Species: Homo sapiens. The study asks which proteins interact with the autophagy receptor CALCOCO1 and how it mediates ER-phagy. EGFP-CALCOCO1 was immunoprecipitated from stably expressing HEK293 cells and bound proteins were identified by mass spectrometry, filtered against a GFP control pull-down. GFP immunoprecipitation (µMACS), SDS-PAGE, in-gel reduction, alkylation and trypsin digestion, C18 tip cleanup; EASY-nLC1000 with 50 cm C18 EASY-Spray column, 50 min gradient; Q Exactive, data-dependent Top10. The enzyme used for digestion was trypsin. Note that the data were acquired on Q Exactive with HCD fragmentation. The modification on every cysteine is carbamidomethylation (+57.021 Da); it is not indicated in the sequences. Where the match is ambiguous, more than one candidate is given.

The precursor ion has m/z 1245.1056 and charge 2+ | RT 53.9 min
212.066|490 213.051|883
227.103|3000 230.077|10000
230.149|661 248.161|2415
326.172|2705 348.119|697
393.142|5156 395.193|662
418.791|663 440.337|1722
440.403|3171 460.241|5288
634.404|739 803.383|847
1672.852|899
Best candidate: DNYVPEVSALDQEIIEVDPDTK, 90%
PTMs: none | Intensity explained: 81% | Backbone bonds with an ion: 6 of 21 | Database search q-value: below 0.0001 | Protein: Small ribosomal subunit protein eS17 (RPS17, P08708) | Residues: 82-103 | Residues the ladder does not order: D1-N2, V4-V7, S8-I15, E16-D18, P19-D20, T21-K22
Identified fragments: 212.066 is b_2-H2O; 213.051 is b_2-NH3; 227.103 is internal PE; 230.077 is b_2; 230.149 is y_2-H2O; 248.161 is y_2; 326.172 is internal VPE; 393.142 is b_3; 460.241 is y_4; 803.383 is y_7; 1672.852 is y_15